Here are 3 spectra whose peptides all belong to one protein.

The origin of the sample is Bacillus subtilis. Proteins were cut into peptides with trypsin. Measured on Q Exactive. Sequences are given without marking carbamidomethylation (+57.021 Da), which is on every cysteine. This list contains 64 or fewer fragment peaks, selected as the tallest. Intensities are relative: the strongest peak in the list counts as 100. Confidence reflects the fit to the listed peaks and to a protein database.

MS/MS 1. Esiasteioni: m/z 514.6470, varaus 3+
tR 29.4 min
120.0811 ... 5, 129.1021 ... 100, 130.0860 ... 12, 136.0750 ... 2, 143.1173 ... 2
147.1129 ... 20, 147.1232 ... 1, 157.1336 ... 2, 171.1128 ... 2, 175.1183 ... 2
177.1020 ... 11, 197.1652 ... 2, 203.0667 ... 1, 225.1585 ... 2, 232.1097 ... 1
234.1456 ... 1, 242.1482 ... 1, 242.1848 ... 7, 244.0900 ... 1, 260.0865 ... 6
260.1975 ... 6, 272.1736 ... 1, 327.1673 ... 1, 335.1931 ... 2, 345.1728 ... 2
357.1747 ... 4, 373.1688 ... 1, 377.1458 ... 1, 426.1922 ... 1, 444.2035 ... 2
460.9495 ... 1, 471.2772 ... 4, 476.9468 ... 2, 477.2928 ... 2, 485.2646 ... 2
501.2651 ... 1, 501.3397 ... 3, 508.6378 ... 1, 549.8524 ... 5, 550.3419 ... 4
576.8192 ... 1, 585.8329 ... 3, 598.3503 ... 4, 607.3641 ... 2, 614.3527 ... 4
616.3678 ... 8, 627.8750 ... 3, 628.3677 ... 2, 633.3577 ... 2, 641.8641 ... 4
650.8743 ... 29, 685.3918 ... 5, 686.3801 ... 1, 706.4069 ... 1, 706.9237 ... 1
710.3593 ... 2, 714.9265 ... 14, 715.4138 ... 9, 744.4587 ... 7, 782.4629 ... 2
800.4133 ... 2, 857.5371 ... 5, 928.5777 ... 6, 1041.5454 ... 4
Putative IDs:
1) LKSDGLALKDQLIK, almost certain
Labelled peaks: {"147.11": "y1", "260.20": "y2", "501.34": "y4", "616.37": "y5", "744.46": "y6", "857.54": "y7", "928.58": "y8", "549.85": "y10 2+", "607.36": "y11 2+", "650.87": "y12 2+", "714.93": "y13 2+", "242.18": "b2", "501.27": "b5", "614.35": "b6", "685.39": "b7", "641.86": "b12 2+", "129.10": "y1-H2O", "130.09": "y1-NH3", "598.35": "y5-H2O", "706.41": "y13-NH3 2+", "225.16": "b2-NH3", "576.82": "b11-NH3 2+", "633.36": "b12-NH3 2+", "508.64": "parent-H2O 3+", "143.12": "GL-CO internal", "171.11": "GL internal", "203.07": "SD internal", "242.15": "QL internal", "260.09": "SDG internal", "357.17": "DQL internal", "373.17": "SDGL internal"}

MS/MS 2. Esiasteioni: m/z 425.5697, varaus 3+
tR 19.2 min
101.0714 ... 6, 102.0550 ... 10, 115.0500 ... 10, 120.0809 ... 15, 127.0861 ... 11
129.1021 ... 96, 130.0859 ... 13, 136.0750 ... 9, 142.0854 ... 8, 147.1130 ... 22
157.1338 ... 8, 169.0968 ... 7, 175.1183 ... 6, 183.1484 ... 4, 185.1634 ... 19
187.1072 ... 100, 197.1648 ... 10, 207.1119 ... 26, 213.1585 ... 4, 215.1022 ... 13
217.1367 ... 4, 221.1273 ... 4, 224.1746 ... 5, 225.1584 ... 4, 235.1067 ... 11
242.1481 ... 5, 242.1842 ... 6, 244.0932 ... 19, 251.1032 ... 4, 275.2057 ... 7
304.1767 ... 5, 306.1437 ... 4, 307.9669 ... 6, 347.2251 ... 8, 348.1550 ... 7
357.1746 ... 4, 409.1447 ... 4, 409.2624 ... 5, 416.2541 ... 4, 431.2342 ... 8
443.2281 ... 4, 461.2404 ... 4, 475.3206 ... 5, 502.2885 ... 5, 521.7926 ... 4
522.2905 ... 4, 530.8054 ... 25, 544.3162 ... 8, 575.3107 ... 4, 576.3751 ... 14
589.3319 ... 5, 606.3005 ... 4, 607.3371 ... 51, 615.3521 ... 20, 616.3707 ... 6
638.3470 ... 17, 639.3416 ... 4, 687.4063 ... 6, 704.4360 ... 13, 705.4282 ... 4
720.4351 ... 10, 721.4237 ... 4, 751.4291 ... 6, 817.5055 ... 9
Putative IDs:
1) DVGGELQTSIKK, almost certain
Labelled peaks: {"147.11": "y1", "275.21": "y2", "475.32": "y4", "576.38": "y5", "704.44": "y6", "817.51": "y7", "409.26": "y7 2+", "502.29": "y9 2+", "530.81": "y10 2+", "215.10": "b2", "129.10": "y1-H2O", "130.09": "y1-NH3", "687.41": "y6-NH3", "521.79": "y10-H2O 2+", "522.29": "y10-NH3 2+", "187.11": "a2", "244.09": "GGE internal", "357.17": "GGEL internal", "101.07": "Imm-Q", "102.06": "Imm-E"}

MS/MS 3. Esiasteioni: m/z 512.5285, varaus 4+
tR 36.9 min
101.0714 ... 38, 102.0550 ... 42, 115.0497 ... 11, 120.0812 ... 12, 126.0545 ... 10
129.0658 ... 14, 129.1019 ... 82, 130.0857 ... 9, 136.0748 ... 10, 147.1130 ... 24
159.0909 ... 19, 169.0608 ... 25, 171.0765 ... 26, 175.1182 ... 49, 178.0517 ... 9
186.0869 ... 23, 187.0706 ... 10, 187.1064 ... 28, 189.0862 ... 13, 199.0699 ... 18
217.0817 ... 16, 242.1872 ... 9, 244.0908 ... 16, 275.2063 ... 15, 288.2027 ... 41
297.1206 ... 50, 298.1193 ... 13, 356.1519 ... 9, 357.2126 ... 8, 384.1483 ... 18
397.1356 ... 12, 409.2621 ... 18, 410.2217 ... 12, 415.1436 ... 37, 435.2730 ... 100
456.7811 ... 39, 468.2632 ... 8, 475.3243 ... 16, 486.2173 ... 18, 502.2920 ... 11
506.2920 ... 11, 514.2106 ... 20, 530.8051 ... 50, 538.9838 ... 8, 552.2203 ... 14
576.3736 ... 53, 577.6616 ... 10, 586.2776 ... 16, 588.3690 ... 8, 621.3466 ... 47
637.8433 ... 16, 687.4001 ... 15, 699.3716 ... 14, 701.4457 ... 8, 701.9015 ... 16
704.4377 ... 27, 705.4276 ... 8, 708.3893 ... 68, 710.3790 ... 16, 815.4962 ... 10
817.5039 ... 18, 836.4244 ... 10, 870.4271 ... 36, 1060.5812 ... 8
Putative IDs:
1) ESTDVIKDVGGELQTSIKK, almost certain
Labelled peaks: {"147.11": "y1", "275.21": "y2", "475.32": "y4", "576.37": "y5", "704.44": "y6", "817.50": "y7", "409.26": "y7 2+", "502.29": "y9 2+", "1060.58": "y10", "530.81": "y10 2+", "637.84": "y12 2+", "701.90": "y13 2+", "468.26": "y13 3+", "538.98": "y15 3+", "217.08": "b2", "129.10": "y1-H2O", "130.09": "y1-NH3", "687.40": "y6-NH3", "199.07": "b2-H2O", "415.14": "b4-H2O", "514.21": "b5-H2O", "870.43": "b8-H2O", "102.06": "a1", "189.09": "a2", "244.09": "GGE internal", "357.21": "IKD internal", "101.07": "Imm-Q"}

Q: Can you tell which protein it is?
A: Uncharacterized membrane protein YhaH (yhaH, O07516).

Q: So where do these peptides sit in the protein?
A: LKSDGLALKDQLIK (51-64), ESTDVIKDVGGELQTSIKK (68-86), DVGGELQTSIKK (75-86).

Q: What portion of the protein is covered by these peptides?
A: covered=33; length=118 residues; coverage=28%